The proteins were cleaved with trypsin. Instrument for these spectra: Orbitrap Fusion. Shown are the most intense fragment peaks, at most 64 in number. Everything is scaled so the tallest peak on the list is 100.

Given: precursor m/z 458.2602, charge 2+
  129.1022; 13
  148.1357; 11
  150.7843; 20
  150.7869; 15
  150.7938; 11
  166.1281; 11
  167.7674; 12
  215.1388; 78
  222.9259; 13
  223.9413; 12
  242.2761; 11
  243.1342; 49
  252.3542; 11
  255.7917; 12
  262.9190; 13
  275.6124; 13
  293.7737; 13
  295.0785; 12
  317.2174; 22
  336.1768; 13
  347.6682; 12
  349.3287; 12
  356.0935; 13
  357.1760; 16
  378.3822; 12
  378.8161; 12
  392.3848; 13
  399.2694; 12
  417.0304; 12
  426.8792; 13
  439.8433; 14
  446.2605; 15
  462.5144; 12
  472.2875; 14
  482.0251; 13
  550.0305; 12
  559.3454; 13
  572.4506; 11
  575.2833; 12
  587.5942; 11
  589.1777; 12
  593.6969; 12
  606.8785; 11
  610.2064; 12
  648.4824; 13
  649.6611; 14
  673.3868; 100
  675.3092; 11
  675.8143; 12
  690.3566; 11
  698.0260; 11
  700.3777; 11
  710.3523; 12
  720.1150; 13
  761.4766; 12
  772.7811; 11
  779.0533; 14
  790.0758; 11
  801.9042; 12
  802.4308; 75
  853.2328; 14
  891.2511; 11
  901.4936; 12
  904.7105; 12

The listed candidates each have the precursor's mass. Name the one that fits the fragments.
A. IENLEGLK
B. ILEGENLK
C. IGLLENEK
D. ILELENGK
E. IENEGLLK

IENLEGLK, candidate A. Matching the b and y ions to the spectrum gives 7 for A, 1 for B, 1 for C, 1 for D and 5 for E.

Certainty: secure, 99%
Fragment matches:
mz,ion
317.22,y3+
446.26,y4+
559.35,y5+
673.39,y6+
802.43,y7+
243.13,b2+
357.18,b3+
129.10,y1-H2O+
215.14,a2+